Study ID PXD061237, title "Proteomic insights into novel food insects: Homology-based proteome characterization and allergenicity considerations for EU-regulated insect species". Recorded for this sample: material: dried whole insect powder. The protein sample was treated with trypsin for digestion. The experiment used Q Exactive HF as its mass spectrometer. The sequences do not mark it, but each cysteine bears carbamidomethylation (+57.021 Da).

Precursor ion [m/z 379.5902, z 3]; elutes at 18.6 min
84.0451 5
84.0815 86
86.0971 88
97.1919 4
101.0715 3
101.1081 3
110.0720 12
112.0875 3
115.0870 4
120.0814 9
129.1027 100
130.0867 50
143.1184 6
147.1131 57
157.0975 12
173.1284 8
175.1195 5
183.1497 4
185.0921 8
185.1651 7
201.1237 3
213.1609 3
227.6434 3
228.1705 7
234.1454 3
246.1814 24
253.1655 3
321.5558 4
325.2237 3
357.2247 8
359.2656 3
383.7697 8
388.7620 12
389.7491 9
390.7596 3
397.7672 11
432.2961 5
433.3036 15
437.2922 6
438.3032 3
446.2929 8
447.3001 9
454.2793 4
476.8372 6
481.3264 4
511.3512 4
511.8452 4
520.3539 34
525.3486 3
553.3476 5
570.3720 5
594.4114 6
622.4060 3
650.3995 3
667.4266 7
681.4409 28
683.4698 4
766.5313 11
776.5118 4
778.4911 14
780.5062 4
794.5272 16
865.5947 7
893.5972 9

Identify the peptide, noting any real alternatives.
PSLRPVKIVK
Estimated confidence: 0.99

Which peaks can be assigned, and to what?
mz,ion
84.08,imm K-NH3
86.10,imm L/I
101.11,imm K
112.09,imm R-NH3
129.10,y1-H2O
130.09,y1-NH3
147.11,y1
157.10,a2
173.13,internal-SL-CO
185.09,b2
185.17,internal-IV-CO
201.12,internal-SL
213.16,internal-IV
227.64,b4²⁺
228.17,y2-H2O
246.18,y2
325.22,internal-PVK
357.22,internal-SLR
359.27,y3
389.75,b7²⁺
437.29,b8-H2O²⁺
446.29,b8²⁺
454.28,b4
476.84,y8²⁺
481.33,internal-RPVK
511.35,y9-H2O²⁺
511.85,y9-NH3²⁺
520.35,y9²⁺
622.41,a6
650.40,b6
778.49,b7

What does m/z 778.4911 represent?
The ion observed at m/z 778.4911 is b7. It represents the first 7 residues (PSLRPVK), charge 1+.